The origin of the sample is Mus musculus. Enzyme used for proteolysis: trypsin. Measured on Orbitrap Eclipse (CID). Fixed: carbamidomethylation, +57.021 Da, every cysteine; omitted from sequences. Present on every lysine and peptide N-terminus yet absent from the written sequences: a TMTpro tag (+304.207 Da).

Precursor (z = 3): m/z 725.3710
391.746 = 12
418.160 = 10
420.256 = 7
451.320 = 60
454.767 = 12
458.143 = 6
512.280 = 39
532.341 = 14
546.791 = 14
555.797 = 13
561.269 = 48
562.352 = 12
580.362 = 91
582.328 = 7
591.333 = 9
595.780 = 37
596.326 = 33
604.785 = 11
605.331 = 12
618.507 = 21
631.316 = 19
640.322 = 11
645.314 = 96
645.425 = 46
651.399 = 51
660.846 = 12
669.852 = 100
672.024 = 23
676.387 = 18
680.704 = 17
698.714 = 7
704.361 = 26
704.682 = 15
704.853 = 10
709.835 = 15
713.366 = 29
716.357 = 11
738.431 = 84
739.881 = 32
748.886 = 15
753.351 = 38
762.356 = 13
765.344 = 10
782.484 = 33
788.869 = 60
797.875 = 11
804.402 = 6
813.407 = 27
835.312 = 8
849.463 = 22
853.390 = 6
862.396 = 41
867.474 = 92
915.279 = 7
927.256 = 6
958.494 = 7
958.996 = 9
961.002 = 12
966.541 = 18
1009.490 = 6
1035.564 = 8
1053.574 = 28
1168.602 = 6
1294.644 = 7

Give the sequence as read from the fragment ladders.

Since the precursor at m/z 725.3710 has charge 3+, its neutral mass is 2173.091 Da.

y series read C-terminus first; origin at water plus a proton (19.018):
y1 451.320: +432.302 = K(+304.21)
y2 580.362: +129.042 = E
y3 651.399: +71.037 = A
y4 738.431: +87.032 = S
y5 867.474: +129.043 = E
y6 966.541: +99.067 = V
y7 1053.574: +87.033 = S
y8 1168.602: +115.028 = D
Gap between the last y ion and the whole peptide (MH+): 1005.50 = an open gap

b fragments, read from the N-terminus, starting with one proton (1.007):
b2 532.341: +531.334 = a gap that fits A + R, or L/I + N, or Q + V, after taking off the terminal +304.21 (order open)
b3 645.425: +113.084 = L/I
b4 782.484: +137.059 = H

Given the precursor mass, the b ion at 782.484 and the y ion at 1168.602 break bonds that are 224.02 apart: an open gap

What the steps support is (531.334 Da)LH(224.02 Da)DSVESAEK; they leave the rest open. I and L are not distinguished.

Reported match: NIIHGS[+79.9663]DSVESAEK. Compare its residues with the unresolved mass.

The gap of 531.334 is [+304.2071]-NI, calculated 531.334.
The gap of 224.02 is GS[+79.9663], calculated 224.020.
The peptide's calculated mass is 2173.091 Da.

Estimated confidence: 99%
Fragment matches:
669.85 → b10-H3PO4^2
645.31 → b9-H2O^2
867.47 → y5
580.36 → y2
738.43 → y4
788.87 → b12-H2O^2
451.32 → y1
651.40 → y3
561.27 → b7^2
645.43 → b3
862.40 → b13^2
512.28 → b7-H3PO4^2
753.35 → b11-H2O^2
595.78 → b8-H2O^2
782.48 → b4
713.37 → b11-H3PO4^2
1053.57 → y7
813.41 → b13-H3PO4^2
849.46 → y5-H2O
966.54 → y6
709.84 → b10-H2O^2
748.89 → b12-H3PO4^2
532.34 → b2
762.36 → b11^2
555.80 → b8-H3PO4^2
562.35 → y2-H2O
605.33 → b9-H3PO4^2
391.75 → b4^2
454.77 → b6-H3PO4^2
604.79 → b8^2
716.36 → y11-H3PO4^2
797.88 → b12^2
765.34 → y11^2
1035.56 → y7-H2O
1294.64 → y10-H3PO4
420.26 → b5^2
1168.60 → y8
853.39 → b13-H2O^2